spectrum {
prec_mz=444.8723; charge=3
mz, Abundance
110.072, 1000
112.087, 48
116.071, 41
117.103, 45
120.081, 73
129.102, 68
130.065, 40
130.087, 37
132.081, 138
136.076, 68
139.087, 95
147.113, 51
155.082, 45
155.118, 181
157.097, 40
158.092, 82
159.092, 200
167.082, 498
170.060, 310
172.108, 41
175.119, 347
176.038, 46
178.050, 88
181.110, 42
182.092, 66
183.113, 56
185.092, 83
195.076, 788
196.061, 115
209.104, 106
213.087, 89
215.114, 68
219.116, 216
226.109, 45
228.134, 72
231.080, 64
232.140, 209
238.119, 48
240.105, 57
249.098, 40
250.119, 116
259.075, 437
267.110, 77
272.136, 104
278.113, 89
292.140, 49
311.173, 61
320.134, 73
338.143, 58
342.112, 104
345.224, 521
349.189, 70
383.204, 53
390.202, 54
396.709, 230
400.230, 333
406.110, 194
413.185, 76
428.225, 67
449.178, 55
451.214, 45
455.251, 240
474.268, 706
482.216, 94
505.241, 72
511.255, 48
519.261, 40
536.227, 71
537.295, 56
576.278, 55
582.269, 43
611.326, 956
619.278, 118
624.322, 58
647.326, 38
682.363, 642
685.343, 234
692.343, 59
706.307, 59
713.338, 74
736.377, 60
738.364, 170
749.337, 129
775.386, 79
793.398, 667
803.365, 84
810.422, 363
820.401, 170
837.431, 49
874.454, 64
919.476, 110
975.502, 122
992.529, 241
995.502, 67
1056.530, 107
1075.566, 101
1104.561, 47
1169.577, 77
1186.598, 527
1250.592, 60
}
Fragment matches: 175.12 y1, 232.14 y2, 345.22 y3, 474.27 y4, 611.33 y5, 682.36 y6, 810.42 y7, 455.25 y8++, 1056.53 y9, 158.09 y1-NH3, 215.11 y2-NH3, 793.40 y7-NH3, 396.71 y7-H2O++, 992.53 y9-CH4SO, 213.09 b2-CH4SO, 259.08 b2-H2O, 406.11 b3-H2O, 181.11 internal-AH-CO, 209.10 internal-AH, 228.13 internal-VQ, 249.10 internal-HE-H2O, 267.11 internal-HE, 320.13 internal-AHE-H2O, 338.14 internal-AHE, 110.07 imm(H), 112.09 imm(R-NH3)
Peptide candidates:
1. EM[+15.9949]M[+15.9949]VQAHELGR - secure, 99%
Mods: oxidation on M2 and oxidation on M3
Elemental formula: C53H89N17O19S2
Calculated monoisotopic mass: 1331.5962 Da
Observed mass: 1331.595 Da
Order not fixed by the main ion series: E1-M2

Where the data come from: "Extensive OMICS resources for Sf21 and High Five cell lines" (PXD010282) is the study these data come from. Species in the dataset: Spodoptera frugiperda and Trichoplusia ni. Conditions of this sample: strain: Sf21; material: cells; extract: tryptic peptides, high pH reversed-phase prefractionated; method: MaxQuant Andromeda peak list, HCD FTMS. Enzyme used for proteolysis: trypsin. Fragment m/z values are singly charged equivalents where a charge could be assigned, and as recorded otherwise.